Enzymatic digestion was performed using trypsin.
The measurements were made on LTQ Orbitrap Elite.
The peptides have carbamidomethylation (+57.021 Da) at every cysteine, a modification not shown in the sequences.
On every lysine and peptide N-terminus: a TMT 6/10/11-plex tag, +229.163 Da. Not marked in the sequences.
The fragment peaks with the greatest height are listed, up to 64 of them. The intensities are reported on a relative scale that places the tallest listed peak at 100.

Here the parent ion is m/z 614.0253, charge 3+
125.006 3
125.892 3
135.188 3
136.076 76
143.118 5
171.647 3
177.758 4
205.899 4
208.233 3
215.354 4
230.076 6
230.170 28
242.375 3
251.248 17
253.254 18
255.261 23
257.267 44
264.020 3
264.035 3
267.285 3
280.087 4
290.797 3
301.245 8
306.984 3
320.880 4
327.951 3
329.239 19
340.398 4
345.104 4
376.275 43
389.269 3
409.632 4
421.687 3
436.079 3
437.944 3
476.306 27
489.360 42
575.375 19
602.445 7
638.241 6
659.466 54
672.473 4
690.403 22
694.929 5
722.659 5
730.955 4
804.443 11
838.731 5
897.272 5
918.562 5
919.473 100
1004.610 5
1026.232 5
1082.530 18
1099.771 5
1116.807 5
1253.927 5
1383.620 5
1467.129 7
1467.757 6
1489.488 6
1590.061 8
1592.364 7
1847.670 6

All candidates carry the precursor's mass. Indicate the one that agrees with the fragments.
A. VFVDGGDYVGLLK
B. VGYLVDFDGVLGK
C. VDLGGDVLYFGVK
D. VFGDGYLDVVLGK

The answer is A. b and y ions that find a matching peak: 11 for A, 2 for B, 2 for C and 3 for D.

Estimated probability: 99%
Annotated peaks: imm(Y) (136.076), int DGG (230.076), tag ion (230.170), a1 (301.245), b1 (329.239), int DGGD (345.104), y1 (376.275), b2 (476.306), y2 (489.360), b3 (575.375), y3 (602.445), y4 (659.466), b4 (690.403), b6 (804.443), b7 (919.473), b8 (1082.530)